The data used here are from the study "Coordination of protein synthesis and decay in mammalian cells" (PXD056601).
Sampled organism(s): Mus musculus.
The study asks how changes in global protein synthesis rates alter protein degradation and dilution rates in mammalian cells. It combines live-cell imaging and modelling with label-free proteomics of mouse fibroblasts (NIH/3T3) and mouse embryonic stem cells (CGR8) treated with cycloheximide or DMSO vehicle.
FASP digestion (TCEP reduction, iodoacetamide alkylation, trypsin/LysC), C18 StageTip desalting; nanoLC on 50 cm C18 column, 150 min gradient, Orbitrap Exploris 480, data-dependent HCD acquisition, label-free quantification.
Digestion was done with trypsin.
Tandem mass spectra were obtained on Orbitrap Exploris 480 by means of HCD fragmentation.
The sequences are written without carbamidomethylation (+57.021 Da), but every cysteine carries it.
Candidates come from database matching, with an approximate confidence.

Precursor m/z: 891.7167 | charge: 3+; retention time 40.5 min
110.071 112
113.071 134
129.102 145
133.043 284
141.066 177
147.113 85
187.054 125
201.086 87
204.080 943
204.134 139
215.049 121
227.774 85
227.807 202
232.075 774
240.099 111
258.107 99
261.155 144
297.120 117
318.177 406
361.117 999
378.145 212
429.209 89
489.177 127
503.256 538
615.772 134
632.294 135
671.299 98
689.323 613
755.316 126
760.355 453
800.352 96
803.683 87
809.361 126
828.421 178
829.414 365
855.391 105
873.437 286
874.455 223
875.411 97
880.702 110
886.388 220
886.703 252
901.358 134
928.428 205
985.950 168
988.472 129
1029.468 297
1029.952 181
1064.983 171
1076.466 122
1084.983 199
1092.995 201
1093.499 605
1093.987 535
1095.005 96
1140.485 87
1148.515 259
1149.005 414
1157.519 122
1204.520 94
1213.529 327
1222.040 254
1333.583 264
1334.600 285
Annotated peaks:
147.113 y1
204.134 y2
261.155 y3
318.177 y4
503.256 y6
632.294 y7
689.323 y8
760.355 y9
873.437 y10
988.472 y11
1148.515 y12
1333.583 y14
1092.995 y22 2+
232.075 b2
361.117 b3
489.177 b4
129.102 y1-H2O
429.209 y5-NH3
671.299 y8-H2O
133.043 a1
204.080 a2
201.086 int(AE)
240.099 int(EQ-H2O)
258.107 int(EQ)
110.071 Imm-H
Proposed peptides:
1. CAEQGASDKQHQGQCDLAGEGQGGGK, probability 0.99
Modified residues: only the fixed ones | Intensity explained: 50% | Backbone bonds with an ion: 15 of 25 | Protein: Elongation factor-like GTPase 1 (Efl1, Q8C0D5) | Position in protein: 902-927 | Residues the ladder does not order: C1-A2, G5-Q12, G13-Q14, G21-Q22